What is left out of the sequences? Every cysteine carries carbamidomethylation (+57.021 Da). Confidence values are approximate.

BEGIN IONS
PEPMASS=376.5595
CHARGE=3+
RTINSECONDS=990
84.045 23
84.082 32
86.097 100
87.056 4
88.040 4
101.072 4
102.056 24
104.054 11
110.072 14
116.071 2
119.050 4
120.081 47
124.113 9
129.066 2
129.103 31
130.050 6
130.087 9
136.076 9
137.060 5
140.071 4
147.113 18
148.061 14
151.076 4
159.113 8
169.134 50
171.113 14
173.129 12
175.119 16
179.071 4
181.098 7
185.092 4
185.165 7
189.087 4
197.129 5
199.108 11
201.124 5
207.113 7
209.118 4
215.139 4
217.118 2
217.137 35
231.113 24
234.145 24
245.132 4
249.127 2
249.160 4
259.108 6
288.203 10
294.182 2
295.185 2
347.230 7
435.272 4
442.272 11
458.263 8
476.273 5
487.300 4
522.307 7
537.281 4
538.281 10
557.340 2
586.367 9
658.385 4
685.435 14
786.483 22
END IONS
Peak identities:
- 147.11: y1 +K
- 234.15: y2 +S
- 487.30: y4 +RP
- 586.37: y5 +V
- 685.44: y6 +V
- 786.48: y7 +T
- 442.27: y8 2+ +P
- 295.19: y8 3+
- 245.13: b2 +IM
- 129.10: y1-H2O
- 130.09: y1-NH3
- 217.12: y2-NH3
- 217.14: a2
- 84.08: immonium K-NH3
- 86.10: immonium L/I
- 104.05: immonium M
Candidate sequences:
  IMPTVVRPSK: very high, 99%
Mods: none | Chemical formula: C50H90N14O13S | Theoretical neutral mass: 1126.6533 Da | Error: +3.0 ppm | Explained intensity: 43% | Cleavages seen: 7 of 9 | From protein: Polyamine-transporting ATPase 13A3 (Atp13a3, Q5XF89) | Order taken from the database: I1-M2, R7-P8

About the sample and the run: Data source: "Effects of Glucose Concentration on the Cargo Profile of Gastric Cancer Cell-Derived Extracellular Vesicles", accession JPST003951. The origin of the sample is Mus musculus. The study asks how glucose availability shapes the cargo of extracellular vesicles released by gastric cancer cells. GAN-KP mouse gastric cancer cells were cultured in normal glucose, high glucose or long-term high glucose (a model of chronic diabetes), and EVs from the conditioned media were profiled by proteomics and transcriptomics. Sample conditions: strain: GAN-KP gastric cancer cells; material: extracellular vesicles from conditioned medium. Digest: trypsin. The instrument used was Q Exactive.